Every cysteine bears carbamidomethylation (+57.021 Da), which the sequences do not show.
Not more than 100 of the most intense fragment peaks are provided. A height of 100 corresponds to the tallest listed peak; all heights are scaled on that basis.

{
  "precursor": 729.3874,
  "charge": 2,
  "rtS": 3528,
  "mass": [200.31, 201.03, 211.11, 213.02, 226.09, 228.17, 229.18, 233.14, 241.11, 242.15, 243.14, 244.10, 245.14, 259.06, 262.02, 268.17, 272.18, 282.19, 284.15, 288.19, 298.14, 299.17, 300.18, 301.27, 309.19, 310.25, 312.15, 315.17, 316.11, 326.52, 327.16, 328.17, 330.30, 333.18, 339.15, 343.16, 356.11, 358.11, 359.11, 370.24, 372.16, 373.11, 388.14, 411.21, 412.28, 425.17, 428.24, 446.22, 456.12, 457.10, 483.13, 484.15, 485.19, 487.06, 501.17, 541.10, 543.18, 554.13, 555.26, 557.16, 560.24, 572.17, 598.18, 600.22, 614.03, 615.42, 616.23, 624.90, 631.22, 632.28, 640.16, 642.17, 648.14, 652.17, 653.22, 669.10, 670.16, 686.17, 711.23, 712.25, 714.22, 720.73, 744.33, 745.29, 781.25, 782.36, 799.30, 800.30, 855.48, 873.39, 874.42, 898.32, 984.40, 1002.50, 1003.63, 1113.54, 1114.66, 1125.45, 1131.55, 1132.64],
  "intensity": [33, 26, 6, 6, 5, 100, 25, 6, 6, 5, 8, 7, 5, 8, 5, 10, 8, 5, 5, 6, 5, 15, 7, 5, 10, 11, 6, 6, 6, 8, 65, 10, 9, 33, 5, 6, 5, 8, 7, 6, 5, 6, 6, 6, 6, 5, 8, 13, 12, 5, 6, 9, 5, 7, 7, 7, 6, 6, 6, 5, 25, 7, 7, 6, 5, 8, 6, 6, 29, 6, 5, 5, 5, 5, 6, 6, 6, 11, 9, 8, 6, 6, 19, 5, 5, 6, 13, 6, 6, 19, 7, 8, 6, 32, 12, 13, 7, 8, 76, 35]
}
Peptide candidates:
1. NLVEEELANIWK [0.99]
Mods: none; Precursor error: +2.8 ppm; Bond coverage: 9 of 11; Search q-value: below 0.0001; Protein: Plipastatin synthase subunit E (ppsE, O31827); Position in protein: 978-989; Species: Bacillus subtilis; Precursor neutral mass: 1456.760 Da
Matched peaks:
  211.11 b2-17
  228.17 b2
  299.17 a3
  309.19 b3-18
  310.25 b3-17
  315.17 y2-18
  327.16 b3
  333.18 y2
  446.22 y3
  456.12 b4
  457.10 b4 M+1
  560.24 y4
  631.22 y5
  632.28 y5 M+1
  714.22 b6
  744.33 y6
  745.29 y6 M+1
  855.48 y7-18
  873.39 y7
  874.42 y7 M+1
  898.32 b8
  1002.50 y8
  1003.63 y8 M+1
  1113.54 y9-18
  1114.66 y9-18 M+1
  1125.45 b10
  1131.55 y9
  1132.64 y9 M+1

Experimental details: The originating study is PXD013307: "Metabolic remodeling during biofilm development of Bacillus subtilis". Material from Bacillus subtilis subsp. subtilis NCIB 3610 = ATCC 6051 = DSM 10 was analysed. Proteins were cut into peptides with trypsin. For these spectra the fragmentation method was HCD. MS2 resolution: low (0.5 m/z tolerance).